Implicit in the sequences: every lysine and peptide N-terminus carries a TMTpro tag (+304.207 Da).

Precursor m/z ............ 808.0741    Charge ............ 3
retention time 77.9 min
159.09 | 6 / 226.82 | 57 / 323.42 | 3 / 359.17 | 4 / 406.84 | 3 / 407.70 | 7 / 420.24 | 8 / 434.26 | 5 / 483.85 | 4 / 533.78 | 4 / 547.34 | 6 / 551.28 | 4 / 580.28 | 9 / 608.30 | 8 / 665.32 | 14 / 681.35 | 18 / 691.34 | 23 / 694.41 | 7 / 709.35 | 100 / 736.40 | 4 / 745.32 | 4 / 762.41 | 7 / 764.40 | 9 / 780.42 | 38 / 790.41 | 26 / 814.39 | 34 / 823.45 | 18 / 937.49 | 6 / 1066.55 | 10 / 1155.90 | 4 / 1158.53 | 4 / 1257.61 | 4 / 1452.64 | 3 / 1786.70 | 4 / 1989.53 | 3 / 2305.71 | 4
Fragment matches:
580.28: y5
359.17: y6++ +H
814.39: y7 +P
407.70: y7++
1158.53: y10 +QTD
434.26: b1 +E
547.34: b2 +I
694.41: b3 +F
823.45: b4 +E
1066.55: b6 +WG
159.09: imm(W)
Putative peptide: EIFEWGVVQTDPHAGNYR (prob. 0.99)
Mods: only the fixed ones
Elemental formula: C104[13C]7H161N27[15N]2O32
Precursor error: -1.4 ppm
Matched intensity: 23%
Backbone bonds with an ion: 9 of 17
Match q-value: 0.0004
Protein: ABC-type transporter (Bd2207, Q6ML16)
Residues: 286-303
Species: Bdellovibrio bacteriovorus

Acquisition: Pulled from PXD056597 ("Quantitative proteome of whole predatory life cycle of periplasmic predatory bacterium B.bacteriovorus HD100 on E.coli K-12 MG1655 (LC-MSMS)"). Sample organism: Bdellovibrio bacteriovorus HD100. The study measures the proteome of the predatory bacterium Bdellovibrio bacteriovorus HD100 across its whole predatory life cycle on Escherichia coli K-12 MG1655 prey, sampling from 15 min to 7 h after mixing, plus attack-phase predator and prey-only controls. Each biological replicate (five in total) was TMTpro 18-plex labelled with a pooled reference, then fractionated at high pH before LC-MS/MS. The sample: strain: HD100 and K-12 MG1655; material: cell pellet; genotype: wild type; medium: Ca/HEPES buffer. Cleavage enzyme: trypsin. These spectra were measured on Orbitrap Fusion Lumos.